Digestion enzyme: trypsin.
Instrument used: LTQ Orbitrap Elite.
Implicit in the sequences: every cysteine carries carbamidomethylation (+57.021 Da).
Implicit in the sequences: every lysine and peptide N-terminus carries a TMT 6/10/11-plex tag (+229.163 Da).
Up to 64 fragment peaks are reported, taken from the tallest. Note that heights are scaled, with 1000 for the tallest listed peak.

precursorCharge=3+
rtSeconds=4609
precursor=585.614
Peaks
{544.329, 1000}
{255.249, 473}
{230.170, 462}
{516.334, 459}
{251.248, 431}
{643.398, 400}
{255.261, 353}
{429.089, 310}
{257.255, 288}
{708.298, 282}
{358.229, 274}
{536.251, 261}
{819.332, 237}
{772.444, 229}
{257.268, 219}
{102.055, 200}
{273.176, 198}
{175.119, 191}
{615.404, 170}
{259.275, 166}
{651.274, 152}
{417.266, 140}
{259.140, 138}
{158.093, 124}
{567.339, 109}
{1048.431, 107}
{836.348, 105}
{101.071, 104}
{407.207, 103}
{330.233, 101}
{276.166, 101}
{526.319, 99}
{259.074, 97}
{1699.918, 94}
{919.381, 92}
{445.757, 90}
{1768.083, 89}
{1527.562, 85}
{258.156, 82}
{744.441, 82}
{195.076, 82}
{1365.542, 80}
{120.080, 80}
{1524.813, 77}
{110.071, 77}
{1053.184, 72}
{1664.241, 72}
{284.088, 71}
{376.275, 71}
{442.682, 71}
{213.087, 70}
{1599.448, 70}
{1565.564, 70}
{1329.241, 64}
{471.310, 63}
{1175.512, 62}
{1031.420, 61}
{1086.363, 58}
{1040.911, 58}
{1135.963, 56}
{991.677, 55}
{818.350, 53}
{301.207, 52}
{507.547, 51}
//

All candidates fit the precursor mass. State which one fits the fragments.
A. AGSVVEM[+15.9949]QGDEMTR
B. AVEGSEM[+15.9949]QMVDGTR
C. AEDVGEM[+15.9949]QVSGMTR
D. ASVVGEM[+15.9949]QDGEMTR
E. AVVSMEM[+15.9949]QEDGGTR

The answer is A. Ion types: b and y; matched: 11 for A, 3 for B, 4 for C, 9 for D and 3 for E.

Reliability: high, 99%
What each peak is: imm Q at 101.071 | imm E at 102.055 | y1-17 at 158.093 | y1 at 175.119 | intact tag at 230.170 | y2-18 at 258.156 | y2-17 at 259.140 | y2 at 276.166 | b1 at 301.207 | a2 at 330.233 | b2 at 358.229 | y3 at 407.207 | a3 at 417.266 | a4 at 516.334 | b4-18 at 526.319 | y4 at 536.251 | b4 at 544.329 | a5 at 615.404 | b5 at 643.398 | y5 at 651.274 | y6 at 708.298 | a6 at 744.441 | b6 at 772.444 | y7-18 at 818.350 | y7-17 at 819.332 | y9-64 at 1048.431